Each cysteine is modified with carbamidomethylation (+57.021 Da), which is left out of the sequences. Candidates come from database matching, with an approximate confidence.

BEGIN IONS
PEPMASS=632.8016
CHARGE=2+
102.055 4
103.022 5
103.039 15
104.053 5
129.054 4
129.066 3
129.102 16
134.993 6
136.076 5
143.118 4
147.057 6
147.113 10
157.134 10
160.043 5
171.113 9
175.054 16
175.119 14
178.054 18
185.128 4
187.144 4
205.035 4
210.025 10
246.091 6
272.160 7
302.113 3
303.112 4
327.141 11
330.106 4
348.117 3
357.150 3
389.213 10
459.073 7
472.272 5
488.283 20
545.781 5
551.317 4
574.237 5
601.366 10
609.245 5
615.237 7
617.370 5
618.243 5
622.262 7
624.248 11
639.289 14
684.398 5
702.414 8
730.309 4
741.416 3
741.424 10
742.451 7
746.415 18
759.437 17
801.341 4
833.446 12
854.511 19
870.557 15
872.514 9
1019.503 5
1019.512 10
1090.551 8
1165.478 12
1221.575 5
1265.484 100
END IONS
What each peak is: 102.055 imm. E; 104.053 imm. M; 129.102 y1-H2O; 147.057 a1; 147.113 y1; 175.054 b1; 246.091 b2; 303.112 b3; 545.781 y10 2+; 617.370 y5; 746.415 y6; 833.446 y7; 1019.512 y9; 1090.551 y10
Ranking:
1) (+43.01)-MAGESESNLRK	0.85
2) another sequence or form	0.15
Modified residues: carbamylation on the N-terminus
Molecular formula: C49H85N17O20S
Theoretical neutral mass: 1263.5877 Da
Error: +0.7 ppm
Explained intensity: 21%
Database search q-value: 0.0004
Protein match: Cell division control protein 48 (CDC48, P25694)
Position in protein: 288-298
Order not fixed by the main ion series: S7-R10

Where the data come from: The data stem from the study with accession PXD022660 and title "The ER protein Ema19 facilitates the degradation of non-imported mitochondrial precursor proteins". The study covers Chlamydomonas reinhardtii and Saccharomyces cerevisiae. The study asks how the ER membrane protein Ema19 affects the fate of mitochondrial precursor proteins that fail to be imported in yeast. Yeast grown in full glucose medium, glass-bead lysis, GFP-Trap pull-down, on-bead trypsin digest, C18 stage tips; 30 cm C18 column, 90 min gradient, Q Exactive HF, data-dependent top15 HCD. Sample details: material: cell lysate; medium: full medium with 2% glucose; extract: GFP-Trap co-immunoprecipitation, on-bead tryptic digest. Digestion protease: trypsin. The mass spectrometer was Q Exactive HF. Peaks come from MaxQuant's processed lists, in which most multiply charged fragments are given as 1+.